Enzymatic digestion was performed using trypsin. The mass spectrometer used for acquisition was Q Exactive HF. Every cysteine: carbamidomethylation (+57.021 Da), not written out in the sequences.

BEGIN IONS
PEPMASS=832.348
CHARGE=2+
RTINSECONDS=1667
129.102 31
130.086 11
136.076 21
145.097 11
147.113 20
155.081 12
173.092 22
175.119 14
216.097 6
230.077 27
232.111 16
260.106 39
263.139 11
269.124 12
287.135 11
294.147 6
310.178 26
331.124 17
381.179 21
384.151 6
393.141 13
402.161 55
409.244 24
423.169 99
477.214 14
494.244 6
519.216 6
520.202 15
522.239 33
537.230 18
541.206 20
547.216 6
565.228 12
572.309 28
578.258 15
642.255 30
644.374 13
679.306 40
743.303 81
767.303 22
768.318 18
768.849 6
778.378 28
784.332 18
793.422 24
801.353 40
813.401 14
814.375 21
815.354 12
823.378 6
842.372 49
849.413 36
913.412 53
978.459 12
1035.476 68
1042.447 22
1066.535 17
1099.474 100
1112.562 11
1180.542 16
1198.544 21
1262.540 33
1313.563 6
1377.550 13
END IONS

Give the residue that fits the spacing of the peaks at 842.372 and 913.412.
The interval measures 71.040 and matches alanine (A), residue mass 71.037.

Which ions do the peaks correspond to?
y1 = 147.113, y2 = 294.147, y3 = 381.179, y4 = 541.206, y5 = 642.255, y6 = 743.303, y7 = 842.372, y8 = 913.412, y9 = 1042.447, y10 = 1099.474, y11 = 1262.540, y12 = 1377.550, b2 = 173.092, b3 = 287.135, b4 = 402.161, b5 = 565.228, y1-H2O = 129.102, y1-NH3 = 130.086, y4-CH4SO = 477.214, y5-CH4SO = 578.258, y6-CH4SO = 679.306, y7-CH4SO = 778.378, y8-CH4SO = 849.413, y9-CH4SO = 978.459, y10-CH4SO = 1035.476, y11-CH4SO = 1198.544, y12-CH4SO = 1313.563, b2-H2O = 155.081, b3-H2O = 269.124, b4-H2O = 384.151, b5-H2O = 547.216, a2 = 145.097, a5 = 537.230, int. TN = 216.097, int. ND = 230.077, int. TND = 331.124, int. NDY = 393.141, imm Y = 136.076

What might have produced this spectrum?
ATNDYGEAVTTCSM[Oxidation]K
Est. probability: 99%

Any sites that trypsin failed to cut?
None were missed.